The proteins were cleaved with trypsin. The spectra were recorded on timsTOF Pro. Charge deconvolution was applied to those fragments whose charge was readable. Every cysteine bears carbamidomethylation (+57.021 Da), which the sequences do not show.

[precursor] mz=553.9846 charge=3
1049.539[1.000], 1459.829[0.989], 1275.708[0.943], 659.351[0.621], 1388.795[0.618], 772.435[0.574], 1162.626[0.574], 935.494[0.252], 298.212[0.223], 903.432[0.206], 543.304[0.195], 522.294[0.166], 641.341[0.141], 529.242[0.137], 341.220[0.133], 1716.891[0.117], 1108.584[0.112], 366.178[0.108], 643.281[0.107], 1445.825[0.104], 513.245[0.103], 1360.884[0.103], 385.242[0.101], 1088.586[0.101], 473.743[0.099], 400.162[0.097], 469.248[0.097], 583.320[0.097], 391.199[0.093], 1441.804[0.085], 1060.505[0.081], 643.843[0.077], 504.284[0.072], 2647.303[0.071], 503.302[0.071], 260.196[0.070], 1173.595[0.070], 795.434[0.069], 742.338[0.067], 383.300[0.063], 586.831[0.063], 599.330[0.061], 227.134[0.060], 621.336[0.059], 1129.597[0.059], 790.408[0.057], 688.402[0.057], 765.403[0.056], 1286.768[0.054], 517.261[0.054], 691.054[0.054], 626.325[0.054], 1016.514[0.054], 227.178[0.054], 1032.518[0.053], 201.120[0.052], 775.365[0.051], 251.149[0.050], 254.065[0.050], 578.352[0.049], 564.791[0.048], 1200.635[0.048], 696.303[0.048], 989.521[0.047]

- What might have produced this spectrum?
  SLALLLNYLHDFLK, secure

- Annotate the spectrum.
  1049.539: y8 | 1459.829: y12 | 1275.708: y10 | 659.351: y5 | 1388.795: y11 | 772.435: y6 | 1162.626: y9 | 935.494: y7 | 298.212: internal LAL | 522.294: y4 | 641.341: y5-H2O | 529.242: internal YLHD | 341.220: internal LLN | 366.178: internal LHD | 513.245: internal LHDF | 385.242: b4 | 400.162: internal HDF | 391.199: internal LNY | 1441.804: y12-H2O | 504.284: y4-H2O | 260.196: y2 | 1032.518: y8-NH3 | 201.120: b2 | 251.149: internal LH

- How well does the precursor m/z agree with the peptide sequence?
  The calculated value is m/z 553.9871, and the resulting error is -4.6 ppm.

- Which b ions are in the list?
  b2 and b4.

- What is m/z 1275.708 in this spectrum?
  m/z 1275.708 represents y10, namely the last 10 residues (LLNYLHDFLK), charge 1+.

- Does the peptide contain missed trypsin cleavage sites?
  Missed sites: 0.